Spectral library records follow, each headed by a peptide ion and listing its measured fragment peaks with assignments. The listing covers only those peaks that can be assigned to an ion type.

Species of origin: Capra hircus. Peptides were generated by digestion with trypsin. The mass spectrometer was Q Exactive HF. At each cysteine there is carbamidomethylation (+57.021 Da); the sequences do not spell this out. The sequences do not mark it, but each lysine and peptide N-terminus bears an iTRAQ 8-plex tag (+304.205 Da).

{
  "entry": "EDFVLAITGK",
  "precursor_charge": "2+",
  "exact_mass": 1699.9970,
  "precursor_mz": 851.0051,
  "peaks": {"305.211": [0.22, "intact tag"],"434.253": [0.39, "b1"],"451.315": [0.44, "y1"],"549.278": [1.00, "b2"],"668.359": [0.19, "a3"],"696.343": [0.72, "b3"],"793.510": [0.19, "y5"],"795.421": [0.61, "b4"],"906.595": [0.17, "y6"],"908.501": [0.40, "b5"],"979.532": [0.39, "b6"]}
}
Conf.: near certain

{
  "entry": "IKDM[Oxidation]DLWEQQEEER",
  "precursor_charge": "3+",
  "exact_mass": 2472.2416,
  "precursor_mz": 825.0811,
  "peaks": {"101.071": [0.16, "imm Q"],"112.087": [0.11, "imm R-17"],"158.093": [0.17, "y1-17"],"159.092": [0.44, "imm W"],"175.119": [1.00, "y1"],"304.162": [0.73, "y2"],"305.210": [0.50, "intact tag"],"390.298": [0.23, "a1"],"418.293": [0.97, "b1"],"425.801": [0.23, "b2^2"],"433.206": [0.37, "y3"],"483.311": [0.72, "b3^2"],"562.246": [0.19, "y4"],"614.342": [0.26, "b5^2"],"690.310": [0.23, "y5"],"800.356": [0.13, "y6-18"],"801.333": [0.20, "y6-17"],"818.362": [0.47, "y6"],"947.403": [0.50, "y7"],"1133.491": [0.48, "y8"],"1246.573": [0.38, "y9"]}
}
Conf.: near certain

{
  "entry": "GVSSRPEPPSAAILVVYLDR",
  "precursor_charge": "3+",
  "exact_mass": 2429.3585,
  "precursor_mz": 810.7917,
  "peaks": {"112.087": [0.13, "imm R-17"],"136.076": [0.09, "imm Y"],"175.119": [1.00, "y1"],"273.121": [0.12, "y2-17"],"277.153": [0.08, "internal-YL"],"282.147": [0.09, "internal-PPS"],"290.145": [0.08, "y2"],"353.180": [0.09, "internal-PPSA"],"362.229": [0.29, "b1"],"396.235": [0.13, "b5^2"],"461.295": [0.15, "b2"],"509.287": [0.21, "b7^2"],"665.362": [0.16, "y5"],"685.370": [0.37, "b11^2"],"707.411": [0.13, "y13^2"],"720.892": [0.62, "b12^2"],"764.433": [0.15, "y6"],"777.437": [0.43, "b13^2"],"833.977": [0.24, "b14^2"],"877.514": [0.26, "y7"],"990.590": [0.10, "y8"],"1000.533": [0.11, "b7-17"],"1017.570": [0.11, "b7"],"1316.761": [0.16, "y12"],"1413.806": [0.36, "y13"],"1639.919": [0.10, "y15"]}
}
Conf.: near certain

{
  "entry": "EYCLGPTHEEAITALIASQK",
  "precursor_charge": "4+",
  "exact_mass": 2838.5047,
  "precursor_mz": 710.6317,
  "peaks": {"101.071": [0.26, "imm Q"],"102.055": [0.12, "imm E"],"110.071": [0.19, "imm H"],"136.075": [0.09, "imm Y"],"305.210": [0.14, "intact tag"],"434.251": [0.12, "b1"],"451.314": [0.47, "y1"],"562.346": [0.11, "y2-17"],"579.377": [0.10, "y2"],"597.318": [0.09, "b2"],"631.805": [0.13, "b8^2"],"666.408": [0.20, "y3"],"696.326": [0.27, "b9^2"],"737.443": [0.24, "y4"],"757.347": [0.10, "b3"],"760.851": [0.61, "b10^2"],"796.370": [1.00, "b11^2"],"852.903": [0.18, "b12^2"],"894.428": [0.52, "b13-18^2"],"938.949": [0.14, "b14^2"]}
}
Conf.: near certain

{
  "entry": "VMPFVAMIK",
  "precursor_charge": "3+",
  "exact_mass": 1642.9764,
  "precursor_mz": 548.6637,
  "peaks": {"104.053": [0.28, "imm M"],"171.113": [0.03, "internal-VA"],"175.090": [0.05, "internal-AM-28"],"203.085": [0.03, "internal-AM"],"217.135": [0.22, "internal-MI-28"],"245.130": [0.10, "internal-MI"],"305.208": [0.17, "intact tag"],"376.283": [0.07, "a1"],"404.277": [0.68, "b1"],"451.314": [0.60, "y1"],"507.322": [0.07, "a2"],"535.318": [1.00, "b2"],"564.398": [0.20, "y2"],"632.366": [0.05, "b3"],"695.444": [0.07, "y3"],"751.443": [0.17, "a4"],"766.475": [0.06, "y4"],"779.439": [0.55, "b4"],"850.512": [0.03, "a5"],"878.503": [0.12, "b5"],"949.542": [0.08, "b6"]}
}
Conf.: near certain

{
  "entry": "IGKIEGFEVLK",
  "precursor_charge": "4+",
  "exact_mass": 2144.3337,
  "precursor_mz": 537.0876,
  "peaks": {"102.055": [0.36, "imm E"],"282.705": [0.07, "y2^2"],"305.209": [0.34, "intact tag"],"418.292": [0.39, "b1"],"451.315": [1.00, "y1"],"454.309": [0.72, "b3^2"],"475.314": [0.13, "b2"],"510.855": [0.31, "b4^2"],"564.400": [0.51, "y2"],"575.370": [0.35, "b5^2"],"603.884": [0.52, "b6^2"],"677.422": [0.15, "b7^2"],"732.452": [0.08, "internal-GKIE"],"741.940": [0.36, "b8^2"],"791.463": [0.06, "b9^2"]}
}
Conf.: near certain